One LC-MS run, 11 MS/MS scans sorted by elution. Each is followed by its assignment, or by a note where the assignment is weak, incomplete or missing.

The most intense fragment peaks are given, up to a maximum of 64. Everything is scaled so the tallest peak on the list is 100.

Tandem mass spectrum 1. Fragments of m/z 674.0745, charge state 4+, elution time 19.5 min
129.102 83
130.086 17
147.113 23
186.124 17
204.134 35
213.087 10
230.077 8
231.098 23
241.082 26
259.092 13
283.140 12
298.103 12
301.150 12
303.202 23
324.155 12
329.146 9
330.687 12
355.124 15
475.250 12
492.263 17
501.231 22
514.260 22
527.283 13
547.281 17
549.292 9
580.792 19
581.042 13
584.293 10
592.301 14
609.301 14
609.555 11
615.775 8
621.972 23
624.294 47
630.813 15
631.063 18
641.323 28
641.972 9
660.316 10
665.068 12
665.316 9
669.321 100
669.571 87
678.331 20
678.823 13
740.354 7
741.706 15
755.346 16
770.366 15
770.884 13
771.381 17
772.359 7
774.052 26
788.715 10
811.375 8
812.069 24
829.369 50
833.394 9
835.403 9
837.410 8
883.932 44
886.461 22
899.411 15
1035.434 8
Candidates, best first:
1) EPPEDIWADDVDRRVQFGIDNGK and a sodium ion in place of a proton (+21.982 Da), position not fixed by the fragments | toss-up
Marked peaks: 129.102: y1-H2O+; 130.086: y1-NH3+; 147.113: y1+; 186.124: y2-H2O+; 204.134: y2+; 301.150: y3-NH3+; 324.155: b3+; 669.571: precursor-H2O++++; 755.346: y7-NH3+; 772.359: y7+; 1035.434: b9-H2O+

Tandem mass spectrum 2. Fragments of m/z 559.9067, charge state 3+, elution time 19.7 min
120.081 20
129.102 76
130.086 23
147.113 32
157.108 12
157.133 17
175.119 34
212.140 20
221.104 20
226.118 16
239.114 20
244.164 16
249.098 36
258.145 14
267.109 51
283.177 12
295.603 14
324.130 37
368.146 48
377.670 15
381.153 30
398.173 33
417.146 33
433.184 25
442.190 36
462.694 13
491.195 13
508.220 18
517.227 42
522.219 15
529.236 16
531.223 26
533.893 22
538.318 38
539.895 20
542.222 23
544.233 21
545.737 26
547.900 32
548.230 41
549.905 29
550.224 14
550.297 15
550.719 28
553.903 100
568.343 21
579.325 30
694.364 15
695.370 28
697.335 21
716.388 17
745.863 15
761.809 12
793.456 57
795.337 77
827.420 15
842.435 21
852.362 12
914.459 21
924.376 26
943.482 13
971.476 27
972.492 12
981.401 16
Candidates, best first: none found

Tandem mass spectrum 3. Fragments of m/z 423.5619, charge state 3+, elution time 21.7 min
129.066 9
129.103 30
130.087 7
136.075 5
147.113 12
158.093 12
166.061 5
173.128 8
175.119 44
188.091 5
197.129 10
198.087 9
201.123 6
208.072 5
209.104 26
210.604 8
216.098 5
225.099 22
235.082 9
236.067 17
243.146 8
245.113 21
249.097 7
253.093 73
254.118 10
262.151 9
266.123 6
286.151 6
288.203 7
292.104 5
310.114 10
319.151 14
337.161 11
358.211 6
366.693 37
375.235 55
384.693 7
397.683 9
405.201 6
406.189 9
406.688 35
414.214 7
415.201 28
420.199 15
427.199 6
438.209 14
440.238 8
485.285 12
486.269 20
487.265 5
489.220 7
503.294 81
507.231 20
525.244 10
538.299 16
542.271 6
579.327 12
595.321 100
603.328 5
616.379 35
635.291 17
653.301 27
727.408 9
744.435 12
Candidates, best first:
1) HAQTSQIQSIR | near certain
Monoisotopic mass: 1267.6633 Da; Precursor error: +0.5 ppm
Marked peaks: 158.093: y1-NH3+; 173.128: int(SI-CO); 175.119: y1+; 198.087: int(SQ-H2O); 201.123: int(SI); 209.104: b2+; 210.604: b4-H2O++; 216.098: int(SQ); 243.146: y4-H2O++; 254.118: b5-H2O++; 288.203: y2+; 319.151: b3-H2O+; 337.161: b3+; 358.211: y3-NH3+; 375.235: y3+; 420.199: b4-H2O+; 438.209: b4+; 485.285: y4-H2O+; 486.269: y4-NH3+; 503.294: y4+; 507.231: b5-H2O+; 525.244: b5+; 616.379: y5+; 635.291: b6-H2O+; 653.301: b6+; 727.408: y6-NH3+; 744.435: y6+

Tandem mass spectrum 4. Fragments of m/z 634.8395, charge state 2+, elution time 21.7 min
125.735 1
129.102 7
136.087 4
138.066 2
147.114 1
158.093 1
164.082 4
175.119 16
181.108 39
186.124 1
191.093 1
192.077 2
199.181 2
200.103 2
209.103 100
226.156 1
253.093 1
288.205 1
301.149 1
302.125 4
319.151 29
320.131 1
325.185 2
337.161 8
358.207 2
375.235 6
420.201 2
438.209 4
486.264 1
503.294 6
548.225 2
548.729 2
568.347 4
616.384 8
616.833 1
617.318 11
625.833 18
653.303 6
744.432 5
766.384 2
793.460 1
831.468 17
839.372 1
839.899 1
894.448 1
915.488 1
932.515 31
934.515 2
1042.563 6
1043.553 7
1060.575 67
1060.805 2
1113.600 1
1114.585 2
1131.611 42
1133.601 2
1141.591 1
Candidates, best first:
1) HAQTSQIQSIR | near certain
Monoisotopic mass: 1267.6633 Da; Precursor error: +0.9 ppm
Marked peaks: 158.093: y1-NH3+; 175.119: y1+; 181.108: a2+; 191.093: b2-H2O+; 200.103: int(AQ); 209.103: b2+; 288.205: y2+; 301.149: int(AQT); 319.151: b3-H2O+; 320.131: b3-NH3+; 337.161: b3+; 358.207: y3-NH3+; 375.235: y3+; 420.201: b4-H2O+; 438.209: b4+; 486.264: y4-NH3+; 503.294: y4+; 616.384: y5+; 625.833: precursor-H2O++; 653.303: b6+; 744.432: y6+; 766.384: b7+; 831.468: y7+; 894.448: b8+; 915.488: y8-NH3+; 932.515: y8+; 1042.563: y9-H2O+; 1043.553: y9-NH3+; 1060.575: y9+; 1113.600: y10-H2O+; 1114.585: y10-NH3+; 1131.611: y10+

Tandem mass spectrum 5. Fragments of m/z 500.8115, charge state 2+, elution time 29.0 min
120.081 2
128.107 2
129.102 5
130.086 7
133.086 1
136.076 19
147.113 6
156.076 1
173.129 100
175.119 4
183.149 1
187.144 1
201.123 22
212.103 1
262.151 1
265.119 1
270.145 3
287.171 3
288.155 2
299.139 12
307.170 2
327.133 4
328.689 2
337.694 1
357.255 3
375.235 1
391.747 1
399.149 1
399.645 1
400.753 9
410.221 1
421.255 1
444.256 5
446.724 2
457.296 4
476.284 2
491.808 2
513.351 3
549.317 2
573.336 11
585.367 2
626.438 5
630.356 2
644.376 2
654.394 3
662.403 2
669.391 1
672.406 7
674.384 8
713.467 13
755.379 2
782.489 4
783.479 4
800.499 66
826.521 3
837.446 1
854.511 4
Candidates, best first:
1) SLSSLRPIK | near certain
Monoisotopic mass: 999.6077 Da; Precursor error: +0.8 ppm
Marked peaks: 129.102: y1-H2O+; 130.086: y1-NH3+; 147.113: y1+; 173.129: a2+; 201.123: b2+; 270.145: b3-H2O+; 288.155: b3+; 391.747: y7-H2O++; 400.753: y7++; 444.256: int(SSLR); 457.296: y8++; 491.808: precursor-H2O++; 513.351: y4+; 626.438: y5+; 644.376: b6+; 713.467: y6+; 782.489: y7-H2O+; 783.479: y7-NH3+; 800.499: y7+; 854.511: b8+

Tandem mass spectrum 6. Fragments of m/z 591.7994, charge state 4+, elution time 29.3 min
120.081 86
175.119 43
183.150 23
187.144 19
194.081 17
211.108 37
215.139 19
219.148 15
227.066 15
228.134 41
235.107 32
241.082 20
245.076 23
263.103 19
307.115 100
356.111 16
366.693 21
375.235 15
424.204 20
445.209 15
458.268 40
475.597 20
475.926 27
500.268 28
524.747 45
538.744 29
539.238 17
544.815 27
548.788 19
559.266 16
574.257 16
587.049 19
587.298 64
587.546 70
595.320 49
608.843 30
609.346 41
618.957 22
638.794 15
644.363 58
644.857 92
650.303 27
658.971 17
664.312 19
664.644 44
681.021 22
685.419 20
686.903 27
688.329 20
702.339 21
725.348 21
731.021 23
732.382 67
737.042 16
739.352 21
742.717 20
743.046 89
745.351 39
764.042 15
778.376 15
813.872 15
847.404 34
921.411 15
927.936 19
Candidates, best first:
1) HWREWGSHAQ[Deamidated]TSQIQSIRR | likely
2) HWREWGSHAQTSQIQSIRR with an M+1 precursor | long shot
Marked peaks under the best match: 175.119: y1+; 475.926: y12+++; 538.744: b8++; 544.815: y9++; 574.257: b9++; 587.298: precursor-H2O++++; 587.546: precursor-NH3++++; 609.346: y10++; 638.794: b10++; 644.857: y11++; 681.021: y17+++; 743.046: y18+++; 921.411: b7-H2O+

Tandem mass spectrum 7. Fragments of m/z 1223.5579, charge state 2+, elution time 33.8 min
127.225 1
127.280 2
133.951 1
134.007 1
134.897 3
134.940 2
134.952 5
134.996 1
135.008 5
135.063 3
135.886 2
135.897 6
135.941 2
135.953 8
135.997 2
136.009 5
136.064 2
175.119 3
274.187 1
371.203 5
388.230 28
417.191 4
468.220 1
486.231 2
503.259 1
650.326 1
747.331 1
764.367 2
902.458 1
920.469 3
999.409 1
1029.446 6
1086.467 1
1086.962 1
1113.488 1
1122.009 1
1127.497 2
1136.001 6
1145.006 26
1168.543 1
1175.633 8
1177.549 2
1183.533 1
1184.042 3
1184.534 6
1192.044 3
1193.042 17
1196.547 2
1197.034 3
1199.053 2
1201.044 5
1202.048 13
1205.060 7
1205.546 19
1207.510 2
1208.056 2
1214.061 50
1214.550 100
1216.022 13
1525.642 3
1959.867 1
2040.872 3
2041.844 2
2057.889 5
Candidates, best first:
1) RMEFTSSC[Carbamidomethyl]PNVSERNFDNVR with an M+1 precursor | near certain
Monoisotopic mass: 2444.0961 Da
Marked peaks: 175.119: y1+; 274.187: y2+; 371.203: y3-NH3+; 388.230: y3+; 417.191: b3+; 486.231: y4-NH3+; 503.259: y4+; 650.326: y5+; 764.367: y6+; 902.458: y7-H2O+; 920.469: y7+; 999.409: b8+; 1029.446: b17++; 1086.467: b18++; 1086.962: b18++ isotope; 1127.497: b19-NH3++; 1136.001: b19++; 1145.006: y19++; 1214.061: precursor-H2O++; 1214.550: precursor-NH3++; 1525.642: b13+; 2040.872: b17-NH3+; 2057.889: b17+

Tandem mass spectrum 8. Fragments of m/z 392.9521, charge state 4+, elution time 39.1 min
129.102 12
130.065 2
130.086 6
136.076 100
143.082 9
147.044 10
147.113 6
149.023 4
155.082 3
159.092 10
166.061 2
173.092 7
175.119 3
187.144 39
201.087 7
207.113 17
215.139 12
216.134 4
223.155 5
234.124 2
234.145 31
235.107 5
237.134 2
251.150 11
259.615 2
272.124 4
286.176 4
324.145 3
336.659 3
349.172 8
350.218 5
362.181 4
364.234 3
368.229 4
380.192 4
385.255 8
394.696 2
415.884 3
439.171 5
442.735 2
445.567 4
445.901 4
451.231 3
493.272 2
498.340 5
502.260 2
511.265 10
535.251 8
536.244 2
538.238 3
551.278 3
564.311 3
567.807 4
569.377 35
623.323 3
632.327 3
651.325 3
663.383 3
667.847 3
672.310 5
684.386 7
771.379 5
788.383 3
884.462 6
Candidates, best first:
1) YAAELHLVHWN[Deamidated]SK | near certain
Monoisotopic mass: 1567.7783 Da; Precursor error: +0.6 ppm
Marked peaks: 129.102: y1-H2O+; 130.086: y1-NH3+; 136.076: Y immonium; 143.082: int(AA); 147.113: y1+; 159.092: W immonium; 173.092: int(AE-CO); 201.087: int(AE); 207.113: a2+; 216.134: y2-H2O+; 223.155: int(LH-CO); 234.145: y2+; 235.107: b2+; 237.134: int(VH); 251.150: int(LH); 259.615: y4-NH3++; 272.124: int(AAE); 324.145: int(HW); 336.659: y5++; 349.172: y3+; 350.218: int(HLV); 362.181: int(ELH-H2O); 364.234: int(LHL); 380.192: int(ELH); 439.171: int(HWN[Deamidated]); 442.735: y7++; 445.567: y11+++; 445.901: y11+++ isotope; 451.231: int(AELH); 502.260: y8-H2O++; 511.265: y8++; 535.251: y4+; 538.238: int(VHWN[Deamidated]); 567.807: y9++; 623.323: y10-H2O++; 632.327: y10++; 667.847: y11++; 672.310: y5+; 771.379: y6+; 884.462: y7+

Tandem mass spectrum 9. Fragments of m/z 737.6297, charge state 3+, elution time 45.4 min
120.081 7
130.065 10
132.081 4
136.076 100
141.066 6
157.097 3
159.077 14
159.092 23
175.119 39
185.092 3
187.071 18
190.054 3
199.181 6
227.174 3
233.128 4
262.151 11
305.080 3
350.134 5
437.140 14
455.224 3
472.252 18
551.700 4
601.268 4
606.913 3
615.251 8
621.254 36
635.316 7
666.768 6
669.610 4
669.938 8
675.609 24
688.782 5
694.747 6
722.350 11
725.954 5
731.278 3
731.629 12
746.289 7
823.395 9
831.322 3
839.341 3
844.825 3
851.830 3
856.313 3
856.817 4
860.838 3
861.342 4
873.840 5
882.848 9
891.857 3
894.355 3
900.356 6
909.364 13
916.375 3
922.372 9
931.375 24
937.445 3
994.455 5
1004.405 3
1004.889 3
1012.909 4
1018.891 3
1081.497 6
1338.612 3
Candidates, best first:
1) GEYPSWDAWSGNTSYPAER + a calcium ion in place of two protons (+37.947 Da) (site open) | very likely
Marked peaks: 136.076: Y immonium; 157.097: int(PS-CO); 159.077: a2+; 159.092: W immonium; 175.119: y1+; 185.092: int(PS); 187.071: b2+; 350.134: b3+; 455.224: y4-NH3+; 472.252: y4+; 621.254: y16+++; 635.316: y5+; 675.609: y17+++; 722.350: y6+; 731.629: precursor-H2O+++; 746.289: y13++; 823.395: y7+; 839.341: y14++; 873.840: y15-H2O++; 882.848: y15++; 922.372: y16-H2O++; 931.375: y16++; 937.445: y8+; 994.455: y9+; 1004.405: y17-NH3++; 1012.909: y17++; 1081.497: y10+; 1338.612: y12+

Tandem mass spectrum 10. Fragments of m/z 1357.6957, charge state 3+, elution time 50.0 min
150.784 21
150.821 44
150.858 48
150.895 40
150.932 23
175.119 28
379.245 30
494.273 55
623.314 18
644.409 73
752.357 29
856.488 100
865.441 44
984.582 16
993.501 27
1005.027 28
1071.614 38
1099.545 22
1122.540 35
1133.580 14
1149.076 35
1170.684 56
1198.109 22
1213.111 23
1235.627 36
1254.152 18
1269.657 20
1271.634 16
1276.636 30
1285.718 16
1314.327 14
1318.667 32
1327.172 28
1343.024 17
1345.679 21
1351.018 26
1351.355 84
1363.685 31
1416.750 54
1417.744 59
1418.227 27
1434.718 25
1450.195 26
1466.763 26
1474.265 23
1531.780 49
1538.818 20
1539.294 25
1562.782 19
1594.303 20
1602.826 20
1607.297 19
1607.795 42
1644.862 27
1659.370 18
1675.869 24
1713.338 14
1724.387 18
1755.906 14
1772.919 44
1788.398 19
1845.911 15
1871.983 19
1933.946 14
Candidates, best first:
1) KLHDEEIQELQAQIQEQHVQIDMDVSKPDLTAALR with an M+2 precursor | near certain
Monoisotopic mass: 4068.0586 Da
Marked peaks: 175.119: y1+; 379.245: b3+; 494.273: b4+; 623.314: b5+; 644.409: y6+; 752.357: b6+; 856.488: y8+; 865.441: b7+; 984.582: y9+; 993.501: b8+; 1005.027: y18++; 1071.614: y10+; 1099.545: b18++; 1122.540: b9+; 1133.580: y20++; 1149.076: b19++; 1170.684: y11+; 1213.111: b20++; 1235.627: b10+; 1254.152: y22++; 1269.657: b21++; 1276.636: y33+++; 1285.718: y12+; 1314.327: y34+++; 1327.172: b22++; 1345.679: b11-H2O+; 1351.018: precursor-H2O+++; 1351.355: precursor-NH3+++; 1363.685: b11+; 1416.750: y13+; 1417.744: y13+ isotope; 1434.718: b12+; 1450.195: b24++; 1474.265: y26++; 1531.780: y14+; 1562.782: b13+; 1594.303: y28-NH3++; 1602.826: y28++; 1607.297: b27++; 1607.795: b27++ isotope; 1644.862: y15+; 1659.370: y29++; 1675.869: b14+; 1713.338: b29++; 1755.906: y16-NH3+; 1772.919: y16+; 1788.398: y31++; 1845.911: y32++; 1871.983: y17+

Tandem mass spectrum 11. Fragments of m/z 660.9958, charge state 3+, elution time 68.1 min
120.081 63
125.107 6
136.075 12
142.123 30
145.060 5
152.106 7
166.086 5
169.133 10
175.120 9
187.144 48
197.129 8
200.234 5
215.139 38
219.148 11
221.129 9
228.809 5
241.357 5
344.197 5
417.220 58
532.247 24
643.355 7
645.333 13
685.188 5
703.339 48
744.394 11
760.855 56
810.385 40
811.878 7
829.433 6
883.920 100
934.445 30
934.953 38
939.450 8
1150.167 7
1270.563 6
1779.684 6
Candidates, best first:
1) LTFVDFLTYDVLDQNR plus a sodium ion in place of a proton (+21.982 Da), site not determined | very likely
Marked peaks: 120.081: F immonium; 136.075: Y immonium; 175.120: y1+; 187.144: a2+; 197.129: b2-H2O+; 215.139: b2+; 344.197: b3-H2O+; 417.220: y3+; 532.247: y4+; 645.333: y5+; 703.339: y11++; 744.394: y6+; 760.855: y12++; 810.385: y13++; 883.920: y14++; 934.445: y15++; 934.953: y15++ isotope

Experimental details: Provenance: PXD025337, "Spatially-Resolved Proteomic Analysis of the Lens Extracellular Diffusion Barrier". The sample is from Bos taurus. Peptides were produced with trypsin as the protease. The measurements used Q Exactive Plus as the mass spectrometer and HCD for fragmentation.